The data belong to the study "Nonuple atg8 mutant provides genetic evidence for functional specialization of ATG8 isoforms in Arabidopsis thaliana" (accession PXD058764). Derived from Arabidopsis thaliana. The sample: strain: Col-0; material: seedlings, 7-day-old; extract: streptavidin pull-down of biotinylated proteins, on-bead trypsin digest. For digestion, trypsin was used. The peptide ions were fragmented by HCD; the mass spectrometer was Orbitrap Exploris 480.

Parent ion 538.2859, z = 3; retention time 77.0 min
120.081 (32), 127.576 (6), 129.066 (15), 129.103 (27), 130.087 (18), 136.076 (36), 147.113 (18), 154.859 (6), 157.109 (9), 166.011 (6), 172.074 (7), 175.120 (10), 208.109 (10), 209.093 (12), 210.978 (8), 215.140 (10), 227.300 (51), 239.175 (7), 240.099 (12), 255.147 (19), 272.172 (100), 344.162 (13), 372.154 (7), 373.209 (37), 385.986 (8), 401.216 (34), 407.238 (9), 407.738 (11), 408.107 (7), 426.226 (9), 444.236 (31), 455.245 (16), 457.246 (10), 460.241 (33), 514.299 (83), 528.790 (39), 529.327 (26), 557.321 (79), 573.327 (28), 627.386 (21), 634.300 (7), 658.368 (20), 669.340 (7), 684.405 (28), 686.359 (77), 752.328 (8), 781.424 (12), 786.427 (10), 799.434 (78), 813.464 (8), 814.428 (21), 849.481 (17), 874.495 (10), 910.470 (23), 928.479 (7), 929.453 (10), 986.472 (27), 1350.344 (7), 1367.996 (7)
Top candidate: RWTLEQN[Deamidated]GLLEPR
ID confidence: 0.99
Mods: deamidation on N7
Elemental formula: C71H113N21O22
Monoisotopic mass: 1611.8369 Da
Explained intensity: 58%
Bonds covered: 10 of 12
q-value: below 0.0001
Residues the ladder does not order: R1-T3
Explained peaks: y1-H2O 157.109, y1 175.120, TL internal 215.140, y2-NH3 255.147, y2 272.172, y3 401.216, b3-H2O 426.226, b3 444.236, y8-H2O++ 455.245, y4 514.299, a4 529.327, b4 557.321, y5 627.386, a5 658.368, b5-NH3 669.340, y6 684.405, b5 686.359, y7-H2O 781.424, a6 786.427, y7 799.434, b6 814.428, y8-NH3 910.470, b7 929.453, b8 986.472